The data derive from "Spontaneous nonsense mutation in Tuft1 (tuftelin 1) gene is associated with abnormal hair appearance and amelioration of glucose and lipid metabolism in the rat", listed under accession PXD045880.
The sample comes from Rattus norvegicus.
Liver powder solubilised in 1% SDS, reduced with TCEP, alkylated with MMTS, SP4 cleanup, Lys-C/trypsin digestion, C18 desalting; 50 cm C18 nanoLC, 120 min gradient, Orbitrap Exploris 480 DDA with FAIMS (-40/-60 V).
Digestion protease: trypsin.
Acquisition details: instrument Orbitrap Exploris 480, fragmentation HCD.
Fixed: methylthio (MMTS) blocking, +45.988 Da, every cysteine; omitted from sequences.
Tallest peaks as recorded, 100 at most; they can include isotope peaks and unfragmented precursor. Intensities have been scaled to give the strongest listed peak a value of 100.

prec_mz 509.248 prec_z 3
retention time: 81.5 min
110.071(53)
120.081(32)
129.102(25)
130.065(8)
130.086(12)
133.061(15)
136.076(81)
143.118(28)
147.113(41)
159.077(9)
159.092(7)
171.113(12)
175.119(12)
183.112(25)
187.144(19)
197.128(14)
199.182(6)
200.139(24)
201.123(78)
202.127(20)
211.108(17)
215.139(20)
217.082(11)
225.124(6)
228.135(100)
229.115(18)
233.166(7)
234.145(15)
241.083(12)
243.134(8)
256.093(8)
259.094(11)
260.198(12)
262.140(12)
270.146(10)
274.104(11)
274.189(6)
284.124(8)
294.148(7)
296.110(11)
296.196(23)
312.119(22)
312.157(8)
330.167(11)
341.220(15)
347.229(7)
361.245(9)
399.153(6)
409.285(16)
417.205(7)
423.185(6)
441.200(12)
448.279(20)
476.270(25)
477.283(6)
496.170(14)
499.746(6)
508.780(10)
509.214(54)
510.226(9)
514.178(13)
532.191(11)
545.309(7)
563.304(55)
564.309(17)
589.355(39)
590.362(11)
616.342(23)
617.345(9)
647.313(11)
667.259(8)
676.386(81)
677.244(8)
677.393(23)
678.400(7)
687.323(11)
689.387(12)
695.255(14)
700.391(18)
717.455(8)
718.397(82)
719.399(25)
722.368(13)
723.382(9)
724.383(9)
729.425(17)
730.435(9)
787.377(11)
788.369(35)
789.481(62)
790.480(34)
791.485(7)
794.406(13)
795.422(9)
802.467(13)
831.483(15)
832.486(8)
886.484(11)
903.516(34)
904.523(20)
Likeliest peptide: EEASDYLELDTIK - 99%
PTMs: none | Calculated monoisotopic mass: 1524.7195 Da | Explained intensity: 28% | Measured neutral mass: 1524.722 Da
Ions assigned:
147.113,y1
260.198,y2
361.245,y3
476.270,y4
589.355,y5
718.397,y6
831.483,y7
259.094,b2
532.191,b5
695.255,b6
129.102,y1-H2O
130.086,y1-NH3
700.391,y6-H2O
241.083,b2-H2O
312.119,b3-H2O
399.153,b4-H2O
514.178,b5-H2O
677.244,b6-H2O
667.259,a6
256.093,int ASD-H2O
274.104,int ASD
312.157,int LDT-H2O
330.167,int LDT
136.076,imm(Y)
590.362,y5 13C
719.399,y6 13C
832.486,y7 13C